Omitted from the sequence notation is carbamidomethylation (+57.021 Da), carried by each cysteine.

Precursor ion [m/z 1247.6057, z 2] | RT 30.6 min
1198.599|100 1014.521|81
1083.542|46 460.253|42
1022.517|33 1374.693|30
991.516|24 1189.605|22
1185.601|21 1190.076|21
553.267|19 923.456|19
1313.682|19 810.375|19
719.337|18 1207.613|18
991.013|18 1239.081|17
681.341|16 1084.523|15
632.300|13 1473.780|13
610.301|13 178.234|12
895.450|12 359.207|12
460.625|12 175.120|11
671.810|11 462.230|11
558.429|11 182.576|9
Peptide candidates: {"AKTDHGAEIVYKS[Phospho]PVVSGDTSPR": "99%"}
Formula: C104H169N30O39P
Matched intensity: 79%
Bonds covered: 14 of 22
From protein: Microtubule-associated protein tau (Mapt, P10637)
Taxon: Mus musculus
Peak annotations:
| m/z | ion |
|---|---|
| 1198.599 | parent-H3PO4++ |
| 1014.521 | y(10) |
| 1083.542 | y(11)-H3PO4 |
| 460.253 | y(4) |
| 1022.517 | b(10) |
| 1374.693 | y(13)-H3PO4 |
| 991.516 | y(19)-H3PO4++ M+1 |
| 1185.601 | b(11) |
| 553.267 | b(5) |
| 923.456 | b(9) |
| 1313.682 | b(12) |
| 810.375 | b(8) |
| 719.337 | y(7) |
| 991.013 | y(19)-H3PO4++ |
| 1239.081 | parent-NH3++ |
| 681.341 | b(7) |
| 632.300 | y(6) |
| 1473.780 | y(14)-H3PO4 |
| 610.301 | b(6) |
| 359.207 | y(3) |
| 175.120 | y(1) |

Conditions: The biological material was derived from Mus musculus. Conditions of this sample: strain: C57; material: sensorimotor cortex homogenate; treatment: monomeric alpha-synuclein (control); time: 3 months post-injection; extract: phosphopeptide enrichment (PolyMAC). The protease here was trypsin. How were the spectra acquired? On Orbitrap Fusion Lumos, using HCD.